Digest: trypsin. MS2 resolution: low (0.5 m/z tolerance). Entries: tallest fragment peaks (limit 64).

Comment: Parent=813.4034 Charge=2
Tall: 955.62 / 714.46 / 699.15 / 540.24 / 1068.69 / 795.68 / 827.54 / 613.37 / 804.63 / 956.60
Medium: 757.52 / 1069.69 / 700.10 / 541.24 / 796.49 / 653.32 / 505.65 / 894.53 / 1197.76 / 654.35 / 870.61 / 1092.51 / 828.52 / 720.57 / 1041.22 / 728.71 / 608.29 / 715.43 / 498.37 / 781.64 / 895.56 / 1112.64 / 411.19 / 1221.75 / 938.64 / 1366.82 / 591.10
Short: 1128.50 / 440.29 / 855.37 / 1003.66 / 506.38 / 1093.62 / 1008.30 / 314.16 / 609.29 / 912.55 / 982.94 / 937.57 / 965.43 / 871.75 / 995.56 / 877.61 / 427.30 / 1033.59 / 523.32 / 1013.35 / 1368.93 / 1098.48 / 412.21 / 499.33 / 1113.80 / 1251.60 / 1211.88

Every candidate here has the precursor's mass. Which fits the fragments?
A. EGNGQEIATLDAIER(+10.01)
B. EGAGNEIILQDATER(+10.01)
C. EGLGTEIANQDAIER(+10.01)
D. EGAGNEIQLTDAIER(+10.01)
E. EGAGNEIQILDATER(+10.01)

D, that is, EGAGNEIQLTDAIER(+10.01).

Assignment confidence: very high
Identified fragments: y2 at 314.16, y3 at 427.30, y4 at 498.37, y5 at 613.37, y6 at 714.46, y7 at 827.54, y8 at 955.62, y9 at 1068.69, y10 at 1197.76, y12 at 1368.93, y13²⁺ at 720.57, b9 at 912.55, b11 at 1128.50, y8-H2O at 937.57, b5-H2O at 411.19, b6-H2O at 540.24, b7-H2O at 653.32, b9-H2O at 894.53, b10-H2O at 995.56, prec-H2O²⁺ at 804.63, y6 13C at 715.43, y7 13C at 828.52, b9-H2O 13C at 895.56, y8 13C at 956.60, y9 13C at 1069.69